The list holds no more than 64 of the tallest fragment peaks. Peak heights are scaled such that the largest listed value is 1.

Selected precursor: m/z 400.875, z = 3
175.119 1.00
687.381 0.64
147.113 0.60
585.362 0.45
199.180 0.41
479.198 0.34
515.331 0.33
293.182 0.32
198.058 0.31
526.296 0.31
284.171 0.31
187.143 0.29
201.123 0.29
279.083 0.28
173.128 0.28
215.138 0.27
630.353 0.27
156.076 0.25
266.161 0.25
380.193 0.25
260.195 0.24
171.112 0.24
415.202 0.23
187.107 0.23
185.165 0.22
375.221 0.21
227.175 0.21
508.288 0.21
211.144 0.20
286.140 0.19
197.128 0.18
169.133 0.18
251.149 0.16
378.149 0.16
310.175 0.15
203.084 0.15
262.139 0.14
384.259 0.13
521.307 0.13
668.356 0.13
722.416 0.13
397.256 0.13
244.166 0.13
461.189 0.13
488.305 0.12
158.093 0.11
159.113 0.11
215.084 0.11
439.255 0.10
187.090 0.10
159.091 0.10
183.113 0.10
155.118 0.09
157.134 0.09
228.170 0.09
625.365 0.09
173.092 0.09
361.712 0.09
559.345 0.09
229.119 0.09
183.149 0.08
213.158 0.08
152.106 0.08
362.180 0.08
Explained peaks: y1 +K 147.11; y2 +H 284.17; y3 +L 397.26; y4 +E 526.30; y5 +V 625.37; y6 +P 722.42; y6++ 361.71; b2 +M(ox)M 279.08; b3 +V 378.15; b4 +T 479.20; y2-H2O 266.16; y4-H2O 508.29; b2-CH4SO 215.08; b4-CH4SO 415.20; b4-H2O 461.19; internal ELH-H2O 362.18; internal ELH 380.19; internal PVEL 439.26
Suggested sequence: M(ox)MVTPVELHK (confidence 75%); or MM(ox)VTPVELHK (confidence 25%)
Positional isomers that this scan does not fully resolve.
Source protein: 1,25-dihydroxyvitamin D(3) 24-hydroxylase, mitochondrial (CYP24A1, Q07973); Location: 252-261; Species: Homo sapiens; Measured neutral mass: 1199.603 Da

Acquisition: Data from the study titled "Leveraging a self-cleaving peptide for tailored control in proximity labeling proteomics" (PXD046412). Species: Homo sapiens. Recorded for this sample: material: cells; extract: streptavidin pull-down of biotinylated proteins. The proteins were cleaved with trypsin. Which instrument? Q Exactive HF. Multiply charged fragments may be listed at their singly charged m/z, since the data were charge-deconvoluted.